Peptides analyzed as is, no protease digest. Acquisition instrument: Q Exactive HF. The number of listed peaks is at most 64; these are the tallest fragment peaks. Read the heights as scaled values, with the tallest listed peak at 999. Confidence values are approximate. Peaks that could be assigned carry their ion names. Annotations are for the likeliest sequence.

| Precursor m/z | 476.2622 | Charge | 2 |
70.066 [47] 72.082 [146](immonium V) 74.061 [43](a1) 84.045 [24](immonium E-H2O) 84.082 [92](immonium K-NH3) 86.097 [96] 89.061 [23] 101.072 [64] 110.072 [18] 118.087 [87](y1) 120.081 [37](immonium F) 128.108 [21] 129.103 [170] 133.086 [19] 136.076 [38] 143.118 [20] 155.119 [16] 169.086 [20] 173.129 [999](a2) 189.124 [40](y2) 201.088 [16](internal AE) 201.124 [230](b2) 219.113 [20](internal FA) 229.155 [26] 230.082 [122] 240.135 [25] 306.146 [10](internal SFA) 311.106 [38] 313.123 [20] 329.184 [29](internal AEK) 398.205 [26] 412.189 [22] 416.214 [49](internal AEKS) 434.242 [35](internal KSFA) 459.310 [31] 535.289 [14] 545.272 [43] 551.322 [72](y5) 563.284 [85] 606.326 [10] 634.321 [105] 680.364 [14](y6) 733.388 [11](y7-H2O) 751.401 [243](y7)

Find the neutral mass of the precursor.
950.510 Da, the result of (m/z minus 1.00728) times 2.

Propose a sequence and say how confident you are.
TVAEKSFAV (99%)

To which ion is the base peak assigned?
That peak, m/z 173.129, is a2: the first 2 residues (TV), charge 1+, minus CO.

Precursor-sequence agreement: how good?
theoretical_mz=476.2609; error=+2.7 ppm.

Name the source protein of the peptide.
Importin-4 (IPO4, Q8TEX9), residues 871 to 879.

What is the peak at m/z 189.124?
Peak m/z 189.124 -> y2: the last 2 residues (AV), charge 1+.